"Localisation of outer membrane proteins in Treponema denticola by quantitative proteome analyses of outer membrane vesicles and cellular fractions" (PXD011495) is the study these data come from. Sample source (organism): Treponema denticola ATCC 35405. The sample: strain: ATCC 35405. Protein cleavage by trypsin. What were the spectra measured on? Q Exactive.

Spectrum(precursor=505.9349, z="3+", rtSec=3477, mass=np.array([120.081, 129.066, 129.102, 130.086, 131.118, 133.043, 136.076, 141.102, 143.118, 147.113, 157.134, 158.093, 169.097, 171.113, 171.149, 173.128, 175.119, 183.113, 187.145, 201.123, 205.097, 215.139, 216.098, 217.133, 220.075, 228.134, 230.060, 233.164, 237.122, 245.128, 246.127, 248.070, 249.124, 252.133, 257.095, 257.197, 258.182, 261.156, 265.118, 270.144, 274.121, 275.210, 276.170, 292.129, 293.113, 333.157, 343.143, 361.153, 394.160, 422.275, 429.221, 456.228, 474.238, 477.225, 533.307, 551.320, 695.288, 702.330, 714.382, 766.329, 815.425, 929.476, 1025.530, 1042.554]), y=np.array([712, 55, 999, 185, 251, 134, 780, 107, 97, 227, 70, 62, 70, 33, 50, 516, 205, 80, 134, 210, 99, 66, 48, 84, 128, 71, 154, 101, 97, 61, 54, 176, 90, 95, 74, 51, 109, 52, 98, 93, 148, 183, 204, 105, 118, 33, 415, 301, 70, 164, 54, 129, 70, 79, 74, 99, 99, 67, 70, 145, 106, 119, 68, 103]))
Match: IC(cam)SILNTYEFKK
Certainty: secure, 99%
Runners-up: none
Calculated mass: 1514.7803 Da
Bond coverage: 10 of 11
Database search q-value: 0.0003
Protein's organism: Treponema denticola
Measured neutral mass: 1514.783 Da
Order not fixed by the main ion series: I1-C2
Labelled peaks: y1 +K (147.113), y2 +K (275.210), y3 +F (422.275), y4 +E (551.320), y5 +Y (714.382), y6 +T (815.425), y7 +N (929.476), y8 +L (1042.554), b2 +IC(cam) (274.121), b3 +S (361.153), b4 +I (474.238), y1-H2O (129.102), y1-NH3 (130.086), y2-H2O (257.197), y2-NH3 (258.182), y4-H2O (533.307), y8-NH3 (1025.530), b3-H2O (343.143), b4-H2O (456.228), a2 (246.127), a3 (333.157), int. SI-CO (173.128), int. SI-H2O (183.113), int. SI (201.123), int. NT (216.098), int. C(cam)S-CO (220.075), int. LN (228.134), int. C(cam)S-H2O (230.060), int. TY-CO (237.122), int. C(cam)S (248.070), int. TY (265.118), int. FK (276.170), int. YE (293.113), int. TYE (394.160), immonium F (120.081), immonium C(cam) (133.043), immonium Y (136.076)